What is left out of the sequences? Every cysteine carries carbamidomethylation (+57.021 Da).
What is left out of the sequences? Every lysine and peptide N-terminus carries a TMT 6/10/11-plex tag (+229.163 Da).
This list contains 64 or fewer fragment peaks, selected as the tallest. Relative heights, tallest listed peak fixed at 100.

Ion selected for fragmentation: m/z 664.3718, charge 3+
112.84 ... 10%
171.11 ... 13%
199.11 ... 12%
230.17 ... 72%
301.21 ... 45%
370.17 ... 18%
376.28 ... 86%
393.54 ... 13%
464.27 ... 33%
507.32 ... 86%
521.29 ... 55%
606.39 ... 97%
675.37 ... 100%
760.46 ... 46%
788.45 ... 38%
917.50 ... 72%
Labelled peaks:
mz,ion
675.37,b5
606.39,y3
507.32,y2
376.28,y1
230.17,intact tag
917.50,b7
521.29,b3
760.46,a6
301.21,b1
788.45,b6
464.27,b2
370.17,PTGN internal
171.11,GI internal
199.11,PT internal
Peptide candidates:
1. AYGPGIEPTGNVVMK	99%
Modifications: only the fixed ones | Chemical formula: C84[13C]8H149N19[15N]2O25S | Calculated mass: 1990.0963 Da | Matched intensity: 97% | Backbone bonds with an ion: 9 of 14 | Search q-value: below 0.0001 | Precursor neutral mass: 1990.094 Da | Residues the ladder does not order: P4-G5, P8-V12

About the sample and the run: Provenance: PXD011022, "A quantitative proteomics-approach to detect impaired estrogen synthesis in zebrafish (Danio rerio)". organism=Danio rerio. Recorded for this sample: material: testis; time: 21 days exposure. The protein sample was treated with trypsin for digestion. The spectra were recorded on Q Exactive.